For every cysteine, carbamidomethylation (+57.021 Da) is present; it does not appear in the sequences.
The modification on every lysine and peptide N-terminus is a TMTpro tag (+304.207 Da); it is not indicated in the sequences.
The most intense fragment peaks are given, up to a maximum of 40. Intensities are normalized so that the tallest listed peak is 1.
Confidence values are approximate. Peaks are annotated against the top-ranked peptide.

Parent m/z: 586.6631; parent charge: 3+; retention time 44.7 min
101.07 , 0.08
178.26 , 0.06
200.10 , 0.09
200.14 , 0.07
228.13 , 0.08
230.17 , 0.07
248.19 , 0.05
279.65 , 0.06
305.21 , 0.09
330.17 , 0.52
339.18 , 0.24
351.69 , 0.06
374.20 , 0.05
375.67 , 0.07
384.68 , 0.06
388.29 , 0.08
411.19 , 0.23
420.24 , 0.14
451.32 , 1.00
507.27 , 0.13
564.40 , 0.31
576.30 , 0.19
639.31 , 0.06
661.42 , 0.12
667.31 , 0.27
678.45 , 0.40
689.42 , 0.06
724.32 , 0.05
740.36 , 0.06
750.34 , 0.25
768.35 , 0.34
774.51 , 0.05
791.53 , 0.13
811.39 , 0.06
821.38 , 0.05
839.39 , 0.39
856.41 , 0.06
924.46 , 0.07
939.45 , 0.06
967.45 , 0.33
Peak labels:
- imm. Q, 101.07
- int. AQ, 200.10
- int. LN-CO, 200.14
- int. LN, 228.13
- tag ion, 305.21
- b(1), 420.24
- y(1), 451.32
- b(2), 507.27
- y(2), 564.40
- a(3), 639.31
- y(3)-NH3, 661.42
- b(3), 667.31
- y(3), 678.45
- a(4), 740.36
- b(4)-H2O, 750.34
- b(4), 768.35
- y(4)-NH3, 774.51
- y(4), 791.53
- a(5), 811.39
- b(5)-H2O, 821.38
- b(5), 839.39
- a(6), 939.45
- b(6), 967.45
Proposed sequence: DSCTAQLNIK (confidence 99%)
Elemental formula: C62[13C]14H130N16[15N]4O24S
Explained intensity: 70%
Bonds covered: 9 of 9
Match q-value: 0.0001
Organism: Mus musculus

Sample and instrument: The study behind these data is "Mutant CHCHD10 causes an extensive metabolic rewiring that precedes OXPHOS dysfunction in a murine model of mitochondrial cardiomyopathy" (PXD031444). Species: Mus musculus. Sample conditions: material: heart. The protease used was trypsin. Fragmentation: HCD; instrument: Orbitrap Fusion Lumos.